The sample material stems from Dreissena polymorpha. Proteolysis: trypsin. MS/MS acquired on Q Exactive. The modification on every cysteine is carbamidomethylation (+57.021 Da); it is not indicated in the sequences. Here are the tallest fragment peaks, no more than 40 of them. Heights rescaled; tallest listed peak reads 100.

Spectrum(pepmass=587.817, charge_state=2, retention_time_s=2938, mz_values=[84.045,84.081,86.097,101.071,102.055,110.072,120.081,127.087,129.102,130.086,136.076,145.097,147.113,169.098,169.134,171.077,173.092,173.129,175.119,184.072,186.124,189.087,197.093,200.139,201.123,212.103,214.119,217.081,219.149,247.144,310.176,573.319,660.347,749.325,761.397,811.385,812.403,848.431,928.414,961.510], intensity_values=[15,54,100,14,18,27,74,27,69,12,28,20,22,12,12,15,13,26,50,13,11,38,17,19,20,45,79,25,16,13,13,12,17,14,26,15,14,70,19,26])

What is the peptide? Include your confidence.
VNISTSGPLMR, secure

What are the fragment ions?
86.097 imm(L/I), 175.119 y1, 186.124 a2, 197.093 b2-NH3, 214.119 b2, 310.176 b3-NH3, 573.319 y5, 660.347 y6, 761.397 y7, 848.431 y8, 961.510 y9

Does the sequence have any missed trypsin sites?
Zero missed sites.

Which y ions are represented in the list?
y1, y5, y6, y7, y8 and y9.

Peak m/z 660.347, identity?
Assignment for m/z 660.347: y6, i.e. the last 6 residues (SGPLMR), charge 1+.